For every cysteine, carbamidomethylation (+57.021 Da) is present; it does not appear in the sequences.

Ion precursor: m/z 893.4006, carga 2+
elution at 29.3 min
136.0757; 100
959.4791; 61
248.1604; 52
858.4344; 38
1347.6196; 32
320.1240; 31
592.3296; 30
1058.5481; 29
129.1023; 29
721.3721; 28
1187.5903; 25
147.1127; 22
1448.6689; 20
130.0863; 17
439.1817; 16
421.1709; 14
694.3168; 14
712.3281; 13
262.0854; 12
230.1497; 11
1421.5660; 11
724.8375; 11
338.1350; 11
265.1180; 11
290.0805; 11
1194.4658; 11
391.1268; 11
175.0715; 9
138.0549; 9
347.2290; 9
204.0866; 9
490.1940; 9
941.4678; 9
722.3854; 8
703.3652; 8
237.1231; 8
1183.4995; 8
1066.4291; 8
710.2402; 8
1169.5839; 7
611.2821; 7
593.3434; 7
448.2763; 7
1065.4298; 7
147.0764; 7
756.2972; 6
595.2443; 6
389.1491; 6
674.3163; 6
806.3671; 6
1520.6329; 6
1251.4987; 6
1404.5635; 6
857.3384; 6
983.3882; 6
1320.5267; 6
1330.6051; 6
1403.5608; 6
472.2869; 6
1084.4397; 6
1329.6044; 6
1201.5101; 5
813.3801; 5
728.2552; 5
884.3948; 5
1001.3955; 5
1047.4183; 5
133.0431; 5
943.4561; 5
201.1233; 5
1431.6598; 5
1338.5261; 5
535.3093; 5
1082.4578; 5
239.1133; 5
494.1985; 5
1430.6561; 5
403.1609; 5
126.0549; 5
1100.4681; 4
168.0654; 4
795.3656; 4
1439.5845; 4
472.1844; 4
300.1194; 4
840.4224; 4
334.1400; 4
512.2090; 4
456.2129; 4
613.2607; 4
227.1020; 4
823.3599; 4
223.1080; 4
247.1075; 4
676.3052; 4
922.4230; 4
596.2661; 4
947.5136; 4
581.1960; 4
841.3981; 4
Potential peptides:
1. SSYTCEVTHEGSTVTK (0.99)
Modified residues: only the fixed ones; Molecular formula: C73H116N20O30S; Calculated monoisotopic mass: 1784.7887 Da; Precursor error: -1.1 ppm; Matched intensity: 79%; Backbone bonds with an ion: 14 of 15; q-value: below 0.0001; Measured neutral mass: 1784.787 Da
Ion assignments: immonium Y (136.0757) | y9 (959.4791) | y2 (248.1604) | y8 (858.4344) | y12 (1347.6196) | b3-H2O (320.1240) | y6 (592.3296) | y10 (1058.5481) | y1-H2O (129.1023) | y7 (721.3721) | y11 (1187.5903) | y1 (147.1127) | y13 (1448.6689) | y1-NH3 (130.0863) | b4 (439.1817) | b4-H2O (421.1709) | int(TC) (262.0854) | y2-H2O (230.1497) | b13-H2O (1421.5660) | y13^2+ (724.8375) | b3 (338.1350) | int(YT) (265.1180) | int(CE) (290.0805) | b10 (1194.4658) | int(TCE) (391.1268) | b2 (175.0715) | y3 (347.2290) | int(TCEV) (490.1940) | y9-H2O (941.4678) | y7-H2O (703.3652) | int(YT-CO) (237.1231) | b9 13C (1066.4291) | b6-H2O (710.2402) | y11-H2O (1169.5839) | y4 (448.2763) | b9 (1065.4298) | a2 (147.0764) | int(CEV) (389.1491) | y12^2+ (674.3163) | y14^2+ (806.3671) | b14-H2O (1520.6329) | b11 (1251.4987) | b12-H2O (1320.5267) | y12-NH3 (1330.6051) | y12-H2O (1329.6044) | b6 (728.2552) | p-H2O^2+ (884.3948) | b9-H2O (1047.4183) | immonium C(cam) (133.0431) | int(VT) (201.1233) | y13-H2O 13C (1431.6598) | b12 (1338.5261) | y5 (535.3093) | int(TH) (239.1133) | y13-H2O (1430.6561) | b13 (1439.5845) | y8-H2O (840.4224) | int(YT-H2O) (247.1075) | y8-NH3 (841.3981)

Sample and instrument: Sample organism: Ovis aries. Conditions of this sample: strain: hair sheep. Proteins were digested with trypsin. Spectra were acquired on Q Exactive Plus.